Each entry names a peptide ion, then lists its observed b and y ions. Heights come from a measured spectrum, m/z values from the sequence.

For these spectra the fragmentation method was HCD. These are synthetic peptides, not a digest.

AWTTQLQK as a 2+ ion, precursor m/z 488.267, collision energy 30
147.113 11 y1
258.124 35 b2
275.171 13 y2
359.171 2 b3
388.255 14 y3
452.748 2 y7²⁺
516.314 9 y4
617.362 24 y5
718.409 100 y6
904.489 2 y7

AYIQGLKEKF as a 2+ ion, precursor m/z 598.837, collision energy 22
166.086 46 y1
235.108 81 b2
294.181 20 y2
348.192 37 b3
423.224 12 y3
425.245 16 y7²⁺
476.250 16 b4
481.787 100 y8²⁺
551.319 15 y4
563.319 33 y9²⁺
646.356 17 b6
721.424 70 y6
849.483 71 y7
903.493 29 b8
962.567 53 y8

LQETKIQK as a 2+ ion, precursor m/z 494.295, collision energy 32
147.113 23 y1
242.150 52 b2
275.171 11 y2
388.255 20 y3
437.753 22 y7²⁺
516.350 11 y4
600.335 12 b5
617.398 33 y5
713.419 8 b6
746.441 100 y6
874.499 19 y7

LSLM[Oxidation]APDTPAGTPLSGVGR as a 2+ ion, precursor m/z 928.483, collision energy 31
175.119 4 y1
201.123 6 b2
232.140 8 y2
314.207 9 b3
388.230 5 y4
461.243 13 b4
475.262 7 y5
506.283 3 y11²⁺
532.280 7 b5
556.807 2 y12²⁺
588.346 1 y6
662.846 8 y14²⁺
685.399 32 y7
698.365 6 y15²⁺
786.447 4 y8
828.425 1 y17²⁺
843.468 14 y9
845.407 3 b8
914.505 5 y10
1011.558 68 y11
1112.606 31 y12
1171.566 1 b12
1227.633 7 y13
1324.686 100 y14
1395.723 21 y15
1542.758 2 y16

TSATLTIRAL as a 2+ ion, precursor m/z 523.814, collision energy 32
189.087 29 b2
260.124 6 b3
359.240 18 y3
361.172 11 b4
472.324 26 y4
573.372 100 y5
686.456 74 y6
787.504 91 y7
858.541 69 y8
945.573 15 y9

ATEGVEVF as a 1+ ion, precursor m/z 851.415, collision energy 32
166.086 39 y1
173.092 55 b2
265.155 33 y2
302.135 17 b3
359.156 100 b4
458.225 67 b5
587.267 82 b6
686.336 14 b7

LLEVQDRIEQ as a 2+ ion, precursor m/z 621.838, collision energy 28
147.076 31 y1
227.175 78 b2
276.119 8 y2
356.218 48 b3
389.203 2 y3
394.698 2 y6²⁺
427.740 2 b7²⁺
444.233 3 y7²⁺
455.286 9 b4
484.282 2 b8²⁺
508.754 2 y8²⁺
545.304 10 y4
548.803 5 b9²⁺
565.296 6 y9²⁺
660.331 26 y5
788.390 65 y6
854.473 10 b7
887.458 59 y7
967.557 13 b8
1016.501 100 y8
1096.600 21 b9
1129.585 10 y9

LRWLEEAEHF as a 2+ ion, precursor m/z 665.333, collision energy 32
166.086 14 y1
270.192 5 b2
303.145 38 y2
432.188 5 y3
503.225 4 y4
582.793 27 b9²⁺
608.791 2 y9²⁺
632.267 2 y5
698.398 9 b5
761.310 2 y6
827.441 18 b6
874.394 2 y7
898.478 19 b7
1027.521 100 b8
1060.473 4 y8
1164.580 3 b9

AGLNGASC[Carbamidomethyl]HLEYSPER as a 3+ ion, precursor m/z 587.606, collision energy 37
129.066 12 b2
175.119 33 y1
201.111 1 y3²⁺
242.150 15 b3
304.162 2 y2
356.193 2 b4
401.214 37 y3
488.246 41 y4
515.751 38 y8²⁺
595.767 16 y9²⁺
639.283 25 y10²⁺
651.310 68 y5
674.801 13 y11²⁺
703.312 42 y12²⁺
760.333 27 y13²⁺
780.352 100 y6
816.875 1 y14²⁺
845.386 2 y15²⁺
893.436 93 y7
1030.495 41 y8
1190.526 12 y9
1277.558 17 y10
1348.595 2 y11

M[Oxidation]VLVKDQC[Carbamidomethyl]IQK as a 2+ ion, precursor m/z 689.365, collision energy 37
147.113 30 y1
247.111 100 b2
275.171 14 y2
360.195 90 b3
388.255 12 y3
460.237 20 y7²⁺
548.286 21 y4
566.313 8 y9²⁺
676.345 23 y5
791.372 52 y6
919.467 66 y7
990.475 10 b8
1018.535 42 y8
1131.619 35 y9